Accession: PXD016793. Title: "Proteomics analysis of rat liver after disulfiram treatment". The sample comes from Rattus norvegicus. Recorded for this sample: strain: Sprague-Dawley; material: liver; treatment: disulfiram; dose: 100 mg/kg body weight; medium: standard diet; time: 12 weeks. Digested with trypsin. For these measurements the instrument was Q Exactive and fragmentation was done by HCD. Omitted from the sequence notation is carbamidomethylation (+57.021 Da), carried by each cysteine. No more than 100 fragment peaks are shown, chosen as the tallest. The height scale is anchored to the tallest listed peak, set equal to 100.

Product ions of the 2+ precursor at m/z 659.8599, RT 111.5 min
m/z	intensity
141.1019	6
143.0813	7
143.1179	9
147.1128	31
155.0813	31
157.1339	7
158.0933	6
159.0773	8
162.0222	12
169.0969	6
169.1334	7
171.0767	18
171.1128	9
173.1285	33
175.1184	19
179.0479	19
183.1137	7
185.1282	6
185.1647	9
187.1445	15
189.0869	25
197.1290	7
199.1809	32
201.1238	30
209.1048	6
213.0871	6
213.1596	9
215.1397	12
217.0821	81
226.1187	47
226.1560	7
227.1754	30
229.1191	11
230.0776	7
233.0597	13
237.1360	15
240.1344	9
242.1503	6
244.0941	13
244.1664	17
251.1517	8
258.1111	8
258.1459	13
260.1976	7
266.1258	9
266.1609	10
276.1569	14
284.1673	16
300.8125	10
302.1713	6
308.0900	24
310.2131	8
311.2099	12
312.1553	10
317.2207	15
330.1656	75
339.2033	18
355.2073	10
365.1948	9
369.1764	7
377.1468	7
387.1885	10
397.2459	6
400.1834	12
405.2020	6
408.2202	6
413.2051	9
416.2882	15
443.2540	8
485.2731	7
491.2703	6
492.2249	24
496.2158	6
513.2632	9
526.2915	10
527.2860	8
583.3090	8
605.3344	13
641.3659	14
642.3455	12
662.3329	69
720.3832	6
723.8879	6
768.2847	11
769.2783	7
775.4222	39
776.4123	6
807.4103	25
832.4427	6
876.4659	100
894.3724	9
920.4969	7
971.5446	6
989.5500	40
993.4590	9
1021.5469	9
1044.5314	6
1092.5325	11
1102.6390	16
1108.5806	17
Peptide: TDLLTLGLSEEK (confidence 0.99)
Mods: none
Elemental formula: C57H99N13O22
Theoretical neutral mass: 1317.7028 Da
Precursor mass error: +1.9 ppm
Explained intensity: 38%
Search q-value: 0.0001
Source protein: COMM domain containing 7 (Commd7, A0ABK0LV51)
Taxon: Rattus norvegicus
Order not shown by the fragments: T1-D2, G7-L8
Marked peaks:
- y1, 147.11
- a2, 189.09
- b2, 217.08
- y2-18, 258.15
- y2, 276.16
- a3, 302.17
- b3-18, 312.16
- b3, 330.17
- y3-18, 387.19
- y3, 405.20
- b4, 443.25
- y4, 492.22
- b5-18, 526.29
- y6, 662.33
- y7, 775.42
- y8, 876.47
- y9-18, 971.54
- y9, 989.55
- y10, 1102.64